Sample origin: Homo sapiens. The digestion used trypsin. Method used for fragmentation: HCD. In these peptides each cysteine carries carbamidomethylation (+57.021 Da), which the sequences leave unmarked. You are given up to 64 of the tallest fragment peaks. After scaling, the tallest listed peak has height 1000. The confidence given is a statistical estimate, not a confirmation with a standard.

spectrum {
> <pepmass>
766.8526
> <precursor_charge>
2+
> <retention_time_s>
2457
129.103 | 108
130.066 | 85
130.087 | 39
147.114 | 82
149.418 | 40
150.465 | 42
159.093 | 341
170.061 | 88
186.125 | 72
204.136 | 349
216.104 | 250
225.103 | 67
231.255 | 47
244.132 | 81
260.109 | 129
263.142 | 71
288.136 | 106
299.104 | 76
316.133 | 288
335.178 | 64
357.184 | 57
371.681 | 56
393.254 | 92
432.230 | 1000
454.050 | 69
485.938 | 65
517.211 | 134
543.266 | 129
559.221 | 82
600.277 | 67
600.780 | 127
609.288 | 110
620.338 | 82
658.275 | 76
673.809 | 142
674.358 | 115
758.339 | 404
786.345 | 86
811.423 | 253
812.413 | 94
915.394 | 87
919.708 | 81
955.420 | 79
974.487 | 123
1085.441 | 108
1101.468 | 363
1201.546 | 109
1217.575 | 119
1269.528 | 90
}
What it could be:
#1 WEQDYHLQ[Deamidated]PMGK [99%]
Modifications: deamidation on Q8 | Chemical formula: C69H97N17O21S | Precursor error: +9.2 ppm | Explained intensity: 64% | Source protein: Anoctamin-6 (ANO6, Q4KMQ2) | Location: 649-660 | Order not fixed by the main ion series: Q3-D4, L7-Q8
Peak assignments: y1-18 129.10 | y1-17 130.09 | y1 147.11 | W immonium 159.09 | y2-18 186.13 | y2 204.14 | a2 288.14 | b2 316.13 | y3 335.18 | y4 432.23 | b4 559.22 | y10-18^2 600.28 | y10-17^2 600.78 | y10^2 609.29 | y11^2 673.81 | y6 674.36 | precursor-17^2 758.34 | y7 811.42 | y8 974.49 | b8 1101.47 | y10 1217.58